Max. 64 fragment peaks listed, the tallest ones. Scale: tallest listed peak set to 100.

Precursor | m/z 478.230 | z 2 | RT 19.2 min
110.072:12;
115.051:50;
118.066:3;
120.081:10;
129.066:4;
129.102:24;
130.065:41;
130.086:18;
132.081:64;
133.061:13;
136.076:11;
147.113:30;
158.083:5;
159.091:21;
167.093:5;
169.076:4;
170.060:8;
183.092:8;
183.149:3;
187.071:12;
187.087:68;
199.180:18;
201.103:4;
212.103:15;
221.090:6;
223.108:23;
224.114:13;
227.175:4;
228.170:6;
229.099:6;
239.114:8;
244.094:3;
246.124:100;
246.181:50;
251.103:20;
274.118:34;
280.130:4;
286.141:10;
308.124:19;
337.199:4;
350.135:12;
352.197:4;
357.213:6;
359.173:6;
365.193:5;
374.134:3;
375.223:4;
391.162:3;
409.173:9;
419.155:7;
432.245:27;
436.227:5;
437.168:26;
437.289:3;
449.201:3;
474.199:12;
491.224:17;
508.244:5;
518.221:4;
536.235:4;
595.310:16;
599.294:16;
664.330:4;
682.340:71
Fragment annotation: 147.113 y1; 246.181 y2; 375.223 y3; 432.245 y4; 595.310 y5; 682.340 y6; 274.118 b2; 129.102 y1-H2O; 130.086 y1-NH3; 228.170 y2-H2O; 357.213 y3-H2O; 664.330 y6-H2O; 246.124 a2; 286.141 int GEV; 308.124 int SYG; 350.135 int YGE; 437.168 int SYGE; 449.201 int YGEV; 136.076 imm Y; 159.091 imm W
Best match: SWSYGEVK, probability 99%
Modifications: none
Chemical formula: C44H62N10O14
Calculated monoisotopic mass: 954.4447 Da
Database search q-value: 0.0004
Precursor neutral mass: 954.445 Da

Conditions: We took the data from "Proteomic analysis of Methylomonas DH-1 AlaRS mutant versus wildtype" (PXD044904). The biological source of the sample is Methylomonas sp. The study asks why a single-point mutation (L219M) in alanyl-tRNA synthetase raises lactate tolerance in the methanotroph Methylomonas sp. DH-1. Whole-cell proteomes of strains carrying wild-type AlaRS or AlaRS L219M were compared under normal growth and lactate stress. Conditions of this sample: strain: DH-1; material: cells; medium: nitrate mineral salts medium with 20% methane. enzyme=trypsin. Fragmentation by HCD; spectra measured on Q Exactive Plus.